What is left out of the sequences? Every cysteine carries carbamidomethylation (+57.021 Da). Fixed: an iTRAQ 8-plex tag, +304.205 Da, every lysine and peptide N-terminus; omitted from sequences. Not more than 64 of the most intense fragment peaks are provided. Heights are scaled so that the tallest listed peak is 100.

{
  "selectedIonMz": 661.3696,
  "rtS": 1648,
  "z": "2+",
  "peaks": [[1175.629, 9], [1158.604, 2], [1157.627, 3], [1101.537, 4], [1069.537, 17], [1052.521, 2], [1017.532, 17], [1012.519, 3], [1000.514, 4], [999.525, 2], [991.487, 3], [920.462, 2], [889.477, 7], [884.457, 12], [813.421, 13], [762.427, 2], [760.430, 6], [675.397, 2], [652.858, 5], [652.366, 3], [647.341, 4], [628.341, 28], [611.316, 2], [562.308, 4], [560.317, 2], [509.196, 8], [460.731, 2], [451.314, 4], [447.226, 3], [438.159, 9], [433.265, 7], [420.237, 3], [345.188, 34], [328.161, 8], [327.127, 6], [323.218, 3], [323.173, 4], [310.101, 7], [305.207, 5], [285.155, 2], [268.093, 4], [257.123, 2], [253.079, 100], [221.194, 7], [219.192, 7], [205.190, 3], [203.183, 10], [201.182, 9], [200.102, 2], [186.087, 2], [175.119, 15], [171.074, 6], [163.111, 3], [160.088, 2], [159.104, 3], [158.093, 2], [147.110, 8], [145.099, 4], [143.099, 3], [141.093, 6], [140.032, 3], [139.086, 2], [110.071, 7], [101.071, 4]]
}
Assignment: QELSLASNR, probability 0.85; else anything else, probability 0.15
Modified residues: only the fixed ones
Theoretical neutral mass: 1320.7304 Da
Precursor mass error: -4.4 ppm
Backbone bonds with an ion: 6 of 8
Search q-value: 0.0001
Protein's organism: Penaeus vannamei
Identified fragments: 101.071 imm. Q, 158.093 y1-NH3, 175.119 y1, 433.265 b1, 447.226 y4, 560.317 y5, 562.308 b2, 647.341 y6, 652.366 precursor-H2O++, 652.858 precursor-NH3++, 675.397 b3, 760.430 y7, 762.427 b4, 889.477 y8

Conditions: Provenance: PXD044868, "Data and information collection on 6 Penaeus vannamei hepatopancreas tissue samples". Sample from Penaeus vannamei. Sample conditions: material: hepatopancreas; treatment: white spot syndrome virus infection; time: 12 h post infection. Proteins were digested with trypsin. Spectra were acquired on Q Exactive HF.